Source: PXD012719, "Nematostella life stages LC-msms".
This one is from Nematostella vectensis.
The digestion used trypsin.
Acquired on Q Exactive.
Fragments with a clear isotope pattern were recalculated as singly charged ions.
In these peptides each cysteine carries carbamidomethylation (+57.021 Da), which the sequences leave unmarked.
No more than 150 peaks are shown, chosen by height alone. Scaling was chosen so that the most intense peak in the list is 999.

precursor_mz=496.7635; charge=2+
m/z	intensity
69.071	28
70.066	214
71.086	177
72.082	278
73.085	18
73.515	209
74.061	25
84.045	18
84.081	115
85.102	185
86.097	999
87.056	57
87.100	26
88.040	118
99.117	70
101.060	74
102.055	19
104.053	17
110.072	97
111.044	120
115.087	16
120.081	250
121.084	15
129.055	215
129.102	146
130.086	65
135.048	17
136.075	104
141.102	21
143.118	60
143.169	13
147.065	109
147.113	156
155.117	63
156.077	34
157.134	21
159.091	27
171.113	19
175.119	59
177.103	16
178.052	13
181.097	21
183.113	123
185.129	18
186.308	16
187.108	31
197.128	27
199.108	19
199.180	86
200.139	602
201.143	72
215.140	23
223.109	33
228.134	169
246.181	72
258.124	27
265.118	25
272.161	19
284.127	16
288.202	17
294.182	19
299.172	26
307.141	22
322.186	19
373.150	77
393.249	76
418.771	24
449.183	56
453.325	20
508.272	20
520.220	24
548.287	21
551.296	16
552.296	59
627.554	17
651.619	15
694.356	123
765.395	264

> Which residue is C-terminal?
The residue is lysine (K).

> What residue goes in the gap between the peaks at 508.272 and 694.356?
Gap: 186.084 | Match: tryptophan (W) | Residue mass: 186.079

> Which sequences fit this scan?
1. NLAWDFVK (very strong, 99%)

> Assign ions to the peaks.
| m/z | ion |
|---|---|
| 147.113 | y1+ |
| 246.181 | y2+ |
| 393.249 | y3+ |
| 508.272 | y4+ |
| 694.356 | y5+ |
| 765.395 | y6+ |
| 228.134 | b2+ |
| 299.172 | b3+ |
| 129.102 | y1-H2O+ |
| 130.086 | y1-NH3+ |
| 87.056 | a1+ |
| 200.139 | a2+ |
| 157.134 | int LA-CO |
| 185.129 | int LA |
| 258.124 | int AW |
| 373.150 | int AWD |
| 449.183 | int WDF |
| 520.220 | int AWDF |
| 72.082 | imm(V) |
| 84.081 | imm(K-NH3) |
| 86.097 | imm(L/I) |
| 88.040 | imm(D) |
| 120.081 | imm(F) |
| 159.091 | imm(W) |
| 73.085 | imm(V) 13C |
| 87.100 | imm(L/I) 13C |
| 121.084 | imm(F) 13C |
| 201.143 | a2+ 13C |

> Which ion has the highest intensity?
What appears at m/z 86.097 is imm(L/I), namely the immonium ion of leucine or isoleucine.